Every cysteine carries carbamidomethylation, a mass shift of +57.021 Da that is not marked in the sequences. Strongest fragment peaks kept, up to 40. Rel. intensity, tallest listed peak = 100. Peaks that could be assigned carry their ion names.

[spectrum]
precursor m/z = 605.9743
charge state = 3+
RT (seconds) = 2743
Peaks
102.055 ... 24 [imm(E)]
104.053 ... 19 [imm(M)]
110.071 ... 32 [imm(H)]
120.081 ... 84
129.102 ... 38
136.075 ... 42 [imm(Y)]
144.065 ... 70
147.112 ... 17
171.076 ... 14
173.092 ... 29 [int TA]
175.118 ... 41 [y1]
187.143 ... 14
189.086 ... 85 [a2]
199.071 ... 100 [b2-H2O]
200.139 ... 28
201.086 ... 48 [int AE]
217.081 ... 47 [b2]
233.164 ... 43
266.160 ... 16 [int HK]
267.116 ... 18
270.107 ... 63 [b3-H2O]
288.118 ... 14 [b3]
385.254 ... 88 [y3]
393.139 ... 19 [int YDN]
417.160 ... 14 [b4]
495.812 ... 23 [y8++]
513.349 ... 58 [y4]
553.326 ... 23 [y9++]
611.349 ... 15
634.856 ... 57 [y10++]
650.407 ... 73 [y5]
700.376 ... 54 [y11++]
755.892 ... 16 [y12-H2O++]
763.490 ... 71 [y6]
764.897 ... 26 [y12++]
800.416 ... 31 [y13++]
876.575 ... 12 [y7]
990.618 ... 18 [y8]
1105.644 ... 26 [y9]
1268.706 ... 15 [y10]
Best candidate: DTAEMYDNILHKPLR
Estimated confidence: very strong, 99%
Elemental formula: C79H126N22O25S
Theoretical neutral mass: 1814.8985 Da
Matched intensity: 78%
Cleavages seen: 12 of 14

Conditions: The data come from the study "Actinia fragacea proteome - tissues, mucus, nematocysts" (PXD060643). Sample origin: Actinia fragacea. The sample: material: nematocysts; extract: SDT buffer protein extract, trypsin digest. The proteins had been digested by trypsin. Acquired on Q Exactive HF.